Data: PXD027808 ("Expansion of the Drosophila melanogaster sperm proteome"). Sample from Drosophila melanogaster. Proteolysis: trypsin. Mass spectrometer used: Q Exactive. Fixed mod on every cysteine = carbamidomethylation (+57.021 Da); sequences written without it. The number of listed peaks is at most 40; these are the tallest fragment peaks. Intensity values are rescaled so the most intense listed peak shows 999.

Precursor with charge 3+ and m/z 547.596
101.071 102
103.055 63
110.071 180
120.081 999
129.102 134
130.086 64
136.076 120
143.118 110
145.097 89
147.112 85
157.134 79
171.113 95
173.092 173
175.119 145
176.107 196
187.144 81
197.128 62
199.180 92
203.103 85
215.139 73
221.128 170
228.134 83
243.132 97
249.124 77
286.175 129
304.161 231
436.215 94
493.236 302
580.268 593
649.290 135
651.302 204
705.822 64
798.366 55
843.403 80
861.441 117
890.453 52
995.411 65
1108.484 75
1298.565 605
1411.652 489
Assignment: TALIEAEDFASGSSSR
Conf.: 0.99
PTMs: none
Molecular formula: C68H109N19O28
Calculated mass: 1639.7689 Da
Share of listed intensity explained: 45%
Cleavages seen: 8 of 15
Source protein: Glycerol-3-phosphate dehydrogenase (Gpo3, Q8MR87)
Protein's organism: Drosophila melanogaster
Precursor neutral mass: 1639.766 Da
Peak identities:
120.08: imm. F
580.27: y6
493.24: y5
651.30: y7
173.09: b2
175.12: y1
286.18: b3
243.13: int. IE
436.22: y4
145.10: a2
843.40: b8
215.14: int. IE-CO
798.37: y8